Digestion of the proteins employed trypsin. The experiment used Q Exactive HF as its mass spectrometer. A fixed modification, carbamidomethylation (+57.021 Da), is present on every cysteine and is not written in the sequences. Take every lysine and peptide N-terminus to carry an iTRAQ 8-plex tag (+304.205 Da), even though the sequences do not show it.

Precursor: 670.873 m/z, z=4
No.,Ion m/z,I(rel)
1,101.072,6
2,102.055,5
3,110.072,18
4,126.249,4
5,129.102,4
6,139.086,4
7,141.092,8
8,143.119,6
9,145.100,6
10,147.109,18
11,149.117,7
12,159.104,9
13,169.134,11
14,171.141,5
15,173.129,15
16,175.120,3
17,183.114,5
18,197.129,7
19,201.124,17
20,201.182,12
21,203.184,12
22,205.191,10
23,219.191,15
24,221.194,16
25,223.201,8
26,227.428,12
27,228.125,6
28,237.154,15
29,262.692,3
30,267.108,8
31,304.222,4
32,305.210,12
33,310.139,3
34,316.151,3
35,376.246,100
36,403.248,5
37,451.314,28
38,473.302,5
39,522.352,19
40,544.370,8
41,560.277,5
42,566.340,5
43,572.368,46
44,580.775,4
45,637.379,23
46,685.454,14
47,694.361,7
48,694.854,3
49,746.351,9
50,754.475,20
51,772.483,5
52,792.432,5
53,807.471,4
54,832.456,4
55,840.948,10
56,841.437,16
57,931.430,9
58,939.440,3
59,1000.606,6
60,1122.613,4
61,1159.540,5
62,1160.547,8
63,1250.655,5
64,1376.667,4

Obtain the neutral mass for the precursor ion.
2679.463 Da, which is the difference m/z − 1.00728 multiplied by 4.

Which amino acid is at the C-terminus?
Lysine, i.e. K.

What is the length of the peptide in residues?
20 residues.

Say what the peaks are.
{"376.246": "b1", "572.368": "b3", "451.314": "y1", "637.379": "y3", "754.475": "b5-H2O", "522.352": "y2", "110.072": "immonium H", "201.124": "LS internal", "173.129": "LS-CO internal", "685.454": "b4", "305.210": "tag ion", "169.134": "PV-CO internal", "840.948": "y13^2+", "267.108": "HE internal", "544.370": "a3", "694.361": "y10^2+", "197.129": "PV internal", "101.072": "immonium Q", "1000.606": "b7", "102.055": "immonium E", "183.114": "LS-H2O internal", "792.432": "y12^2+", "473.302": "b2", "1250.655": "y9", "772.483": "b5", "560.277": "PPVHE internal", "310.139": "DPP internal", "316.151": "SID internal"}

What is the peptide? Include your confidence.
APVLSIDPPVHEGEQGIDAK
How sure: high

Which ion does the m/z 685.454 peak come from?
m/z 685.454 = b4; the first 4 residues (APVL), charge 1+.

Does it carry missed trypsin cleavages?
Zero.

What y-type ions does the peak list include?
y1, y2, y3, y9, y10, y12 and y13.